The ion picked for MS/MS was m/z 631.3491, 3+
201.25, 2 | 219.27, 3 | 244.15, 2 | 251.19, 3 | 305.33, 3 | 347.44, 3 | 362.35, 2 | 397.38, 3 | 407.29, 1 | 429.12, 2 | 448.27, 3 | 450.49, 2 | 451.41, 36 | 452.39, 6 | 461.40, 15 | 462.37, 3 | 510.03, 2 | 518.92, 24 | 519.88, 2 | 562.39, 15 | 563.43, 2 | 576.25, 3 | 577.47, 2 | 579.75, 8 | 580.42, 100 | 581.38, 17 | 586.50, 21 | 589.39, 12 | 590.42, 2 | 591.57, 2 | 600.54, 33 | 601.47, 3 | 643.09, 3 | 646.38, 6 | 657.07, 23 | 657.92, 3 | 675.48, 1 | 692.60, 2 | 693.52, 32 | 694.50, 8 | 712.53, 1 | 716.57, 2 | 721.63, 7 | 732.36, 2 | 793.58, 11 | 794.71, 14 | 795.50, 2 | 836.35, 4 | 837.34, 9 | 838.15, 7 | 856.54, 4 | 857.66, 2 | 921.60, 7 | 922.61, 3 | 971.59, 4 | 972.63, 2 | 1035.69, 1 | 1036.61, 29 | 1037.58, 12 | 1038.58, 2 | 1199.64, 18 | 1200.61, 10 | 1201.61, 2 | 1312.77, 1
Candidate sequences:
- [+304.2054]-GVQGFQDYIEK[+304.2054], very high, 99%
Modifications: an iTRAQ 8-plex tag on the N-terminus and an iTRAQ 8-plex tag on K11
Elemental formula: C72[13C]14H134N20[15N]2O25
Bond coverage: 10 of 10
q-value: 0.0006
From protein: Family with sequence similarity 120 member A (Fam120a, D4AB03)
Order not fixed by the main ion series: none
Fragment matches: y1 451.41, y2 580.42, y3 693.52, y3^2 347.44, y4 856.54, y5 971.59, y9^2 716.57, b1 362.35, b2 461.40, b3 589.39, b4 646.38, b5 793.58, b5^2 397.38, b6 921.60, b7 1036.61, b7^2 518.92, b8 1199.64, b8^2 600.54, b9 1312.77, b9^2 657.07, b10^2 721.63, y2-H2O 562.39, b2 iso1 462.37, y2 iso1 581.38, b3 iso1 590.42, y3 iso1 694.50, y4 iso1 857.66, b6 iso1 922.61, y5 iso1 972.63, b7 iso1 1037.58, b8 iso1 1200.61

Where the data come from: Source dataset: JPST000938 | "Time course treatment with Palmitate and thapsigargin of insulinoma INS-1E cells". This sample is of Rattus rattus origin. Conditions of this sample: material: INS-1E insulinoma cells; strain: INS-1E. Proteolytic enzyme: trypsin. Instrument used: LTQ Orbitrap Velos. Fragmentation used: CID. Fragment m/z values are accurate only to about 0.5.